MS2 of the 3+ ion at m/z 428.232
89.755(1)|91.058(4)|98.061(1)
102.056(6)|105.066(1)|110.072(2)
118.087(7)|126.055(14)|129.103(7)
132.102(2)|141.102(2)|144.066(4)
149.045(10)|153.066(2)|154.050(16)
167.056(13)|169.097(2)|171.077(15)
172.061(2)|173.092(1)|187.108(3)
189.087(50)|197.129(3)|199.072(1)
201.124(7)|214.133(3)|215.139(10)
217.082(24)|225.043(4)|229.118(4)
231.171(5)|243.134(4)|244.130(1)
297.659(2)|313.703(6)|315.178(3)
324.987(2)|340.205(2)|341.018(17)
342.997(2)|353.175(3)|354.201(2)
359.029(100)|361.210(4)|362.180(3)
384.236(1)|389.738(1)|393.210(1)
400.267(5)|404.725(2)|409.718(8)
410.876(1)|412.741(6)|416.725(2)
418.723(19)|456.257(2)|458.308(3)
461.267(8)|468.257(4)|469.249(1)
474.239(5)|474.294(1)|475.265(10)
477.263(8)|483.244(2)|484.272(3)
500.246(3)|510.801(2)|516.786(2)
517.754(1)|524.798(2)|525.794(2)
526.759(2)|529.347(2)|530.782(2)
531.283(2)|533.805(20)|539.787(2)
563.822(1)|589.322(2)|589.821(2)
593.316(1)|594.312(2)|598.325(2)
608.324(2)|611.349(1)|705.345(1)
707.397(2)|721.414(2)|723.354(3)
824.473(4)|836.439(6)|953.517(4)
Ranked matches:
1. SEIEGRHKDIV [0.99]
Chemical formula: C54H91N17O19 | Monoisotopic mass: 1281.6677 Da | Matched intensity: 29% | Backbone bonds with an ion: 9 of 10 | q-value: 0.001 | Protein: Syntaxin-3 (STX3, Q13277)
Peak identities: 102.056 (imm E), 110.072 (imm H), 118.087 (y1), 189.087 (a2), 199.072 (b2-H2O), 217.082 (b2), 231.171 (y2), 412.741 (y7²⁺), 456.257 (internal-IEGR), 468.257 (y8-H2O²⁺), 469.249 (b8²⁺), 474.294 (y4), 477.263 (y8²⁺), 517.754 (b9-H2O²⁺), 524.798 (y9-H2O²⁺), 526.759 (b9²⁺), 533.805 (y9²⁺), 589.322 (y10-H2O²⁺), 589.821 (y10-H2O²⁺+i), 598.325 (y10²⁺), 611.349 (y5), 824.473 (y7), 953.517 (y8)

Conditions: Species sampled: Homo sapiens. Recorded for this sample: strain: HAP1; material: cultured cells; extract: HLA class I immunopeptides (W6/32 immunoprecipitation). No protease was used to prepare these peptides. Setup: Q Exactive HF, HCD.